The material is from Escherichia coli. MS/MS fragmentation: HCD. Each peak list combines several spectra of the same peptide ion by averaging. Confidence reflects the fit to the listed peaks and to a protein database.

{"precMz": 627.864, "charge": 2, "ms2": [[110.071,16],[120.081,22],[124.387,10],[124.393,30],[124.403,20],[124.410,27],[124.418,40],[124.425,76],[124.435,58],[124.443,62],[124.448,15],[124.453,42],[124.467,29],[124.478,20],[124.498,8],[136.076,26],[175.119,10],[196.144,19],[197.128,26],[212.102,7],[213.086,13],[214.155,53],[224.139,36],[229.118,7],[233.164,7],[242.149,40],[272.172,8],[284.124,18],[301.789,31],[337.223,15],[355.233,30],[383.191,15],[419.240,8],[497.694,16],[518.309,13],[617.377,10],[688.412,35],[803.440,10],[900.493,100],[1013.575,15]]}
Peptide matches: {"QLLPDAVVFPR": "high, 99%"}
Modifications: none; Molecular formula: C59H95N15O15; Intensity explained: 42%; Bond coverage: 9 of 10
Peaks accounted for: 175.119 y1+ +R, 272.172 y2+ +P, 419.240 y3+ +F, 518.309 y4+ +V, 617.377 y5+ +V, 688.412 y6+ +A, 803.440 y7+ +D, 900.493 y8+ +P, 1013.575 y9+ +L, 242.149 b2+ +QL, 355.233 b3+ +L, 224.139 b2-H2O+, 337.223 b3-H2O+, 214.155 a2+, 284.124 int. PDA, 383.191 int. PDAV, 120.081 imm(F)